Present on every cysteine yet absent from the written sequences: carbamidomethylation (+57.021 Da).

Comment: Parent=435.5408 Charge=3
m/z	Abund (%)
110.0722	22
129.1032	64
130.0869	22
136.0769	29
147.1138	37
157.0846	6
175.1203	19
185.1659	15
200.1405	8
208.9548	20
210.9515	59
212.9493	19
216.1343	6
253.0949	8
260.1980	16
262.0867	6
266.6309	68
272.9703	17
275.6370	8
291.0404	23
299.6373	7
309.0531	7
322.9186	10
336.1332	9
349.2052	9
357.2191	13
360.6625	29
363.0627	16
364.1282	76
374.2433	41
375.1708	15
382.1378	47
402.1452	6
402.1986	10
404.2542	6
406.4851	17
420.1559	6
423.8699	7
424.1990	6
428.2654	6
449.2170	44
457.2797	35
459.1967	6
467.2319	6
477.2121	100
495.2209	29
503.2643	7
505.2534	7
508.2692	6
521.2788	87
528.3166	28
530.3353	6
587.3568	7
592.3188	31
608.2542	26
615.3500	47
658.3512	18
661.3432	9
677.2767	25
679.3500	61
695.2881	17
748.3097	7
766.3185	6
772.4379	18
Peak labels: {"y1": 147.1138, "y2": 260.1980, "y3": 374.2433, "y4": 521.2788, "y5": 592.3188, "y6": 679.3500, "b3": 382.1378, "b4": 495.2209, "y1-H2O": 129.1032, "y1-NH3": 130.0869, "y3-NH3": 357.2191, "y4-CH4SO": 457.2797, "y4-H2O": 503.2643, "y5-CH4SO": 528.3166, "y6-CH4SO": 615.3500, "y6-H2O": 661.3432, "b3-H2O": 364.1282, "b4-H2O": 477.2121, "b5-H2O": 608.2542, "b6-H2O": 695.2881, "b7-H2O": 766.3185, "internal-DH": 253.0949, "internal-M[+15.9949]N": 262.0867, "internal-M[+15.9949]NI": 375.1708, "internal-SAM[+15.9949]N": 420.1559, "Imm-H": 110.0722}
Possible sequences:
1. EDHLMSAM[+15.9949]NIK, probability 99%
Precursor error: +8.0 ppm
Bond coverage: 8 of 10

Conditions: The sample derives from Homo sapiens. Protein cleavage by trypsin. The data were collected using HCD fragmentation.